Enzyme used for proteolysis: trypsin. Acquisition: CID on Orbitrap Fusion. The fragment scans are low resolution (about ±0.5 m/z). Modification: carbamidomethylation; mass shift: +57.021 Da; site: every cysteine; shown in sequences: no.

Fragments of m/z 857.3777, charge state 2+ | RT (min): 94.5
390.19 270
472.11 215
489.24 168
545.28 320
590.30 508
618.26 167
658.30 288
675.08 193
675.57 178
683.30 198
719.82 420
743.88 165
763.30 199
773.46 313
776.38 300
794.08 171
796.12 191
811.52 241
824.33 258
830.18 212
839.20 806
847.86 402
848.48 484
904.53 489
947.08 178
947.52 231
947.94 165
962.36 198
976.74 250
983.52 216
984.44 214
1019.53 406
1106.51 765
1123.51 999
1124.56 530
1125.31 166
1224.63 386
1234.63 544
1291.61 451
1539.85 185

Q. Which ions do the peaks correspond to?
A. 545.28 is y4+, 658.30 is y5+, 773.46 is y6+, 904.53 is y7+, 1019.53 is y8+, 1106.51 is y9+, 1234.63 is y11+, 1291.61 is y12+, 719.82 is y13++, 763.30 is y14++, 590.30 is b7-H2O+, 848.48 is prec-H2O++

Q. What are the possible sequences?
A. GMSFGGASDMDIEQLR, probability 99%